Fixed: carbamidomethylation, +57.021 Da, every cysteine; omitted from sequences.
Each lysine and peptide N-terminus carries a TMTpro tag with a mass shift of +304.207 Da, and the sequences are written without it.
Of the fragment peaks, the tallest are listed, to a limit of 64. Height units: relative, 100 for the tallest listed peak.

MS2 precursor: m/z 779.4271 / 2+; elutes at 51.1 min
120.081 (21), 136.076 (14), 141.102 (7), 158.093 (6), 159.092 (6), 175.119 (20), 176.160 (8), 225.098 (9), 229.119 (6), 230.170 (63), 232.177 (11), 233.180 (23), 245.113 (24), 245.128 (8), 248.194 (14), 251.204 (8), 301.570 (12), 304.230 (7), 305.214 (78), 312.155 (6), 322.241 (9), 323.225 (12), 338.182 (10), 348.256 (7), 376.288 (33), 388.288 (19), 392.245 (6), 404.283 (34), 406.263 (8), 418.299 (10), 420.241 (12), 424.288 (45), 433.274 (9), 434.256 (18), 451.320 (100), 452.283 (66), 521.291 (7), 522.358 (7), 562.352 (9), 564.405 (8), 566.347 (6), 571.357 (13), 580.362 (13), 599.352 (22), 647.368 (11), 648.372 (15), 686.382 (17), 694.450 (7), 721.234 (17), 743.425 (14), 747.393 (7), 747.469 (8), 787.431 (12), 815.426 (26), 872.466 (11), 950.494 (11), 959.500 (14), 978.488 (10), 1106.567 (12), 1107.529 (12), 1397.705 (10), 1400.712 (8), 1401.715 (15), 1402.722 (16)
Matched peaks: 451.320 = y1 | 580.362 = y2 | 743.425 = y3 | 872.466 = y4 | 959.500 = y5 | 1106.567 = y6 | 452.283 = b1 | 599.352 = b2 | 686.382 = b3 | 815.426 = b4 | 978.488 = b5 | 1107.529 = b6 | 562.352 = y2-H2O | 424.288 = a1 | 571.357 = a2 | 787.431 = a4 | 950.494 = a5 | 120.081 = imm F | 136.076 = imm Y | 305.214 = intact tag
Interpretation: FFSEYEK
Conf.: 99%
Modified residues: only the fixed ones; Theoretical neutral mass: 1556.8372 Da; Intensity explained: 48%; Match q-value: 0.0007; Species: Rattus norvegicus; Measured neutral mass: 1556.840 Da; Order not shown by the fragments: none

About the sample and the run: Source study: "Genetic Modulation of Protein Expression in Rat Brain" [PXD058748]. Source species: Rattus norvegicus. Sample conditions: material: whole brain. Protein digestion was performed with trypsin. Instrument: Orbitrap Fusion; fragmentation: HCD.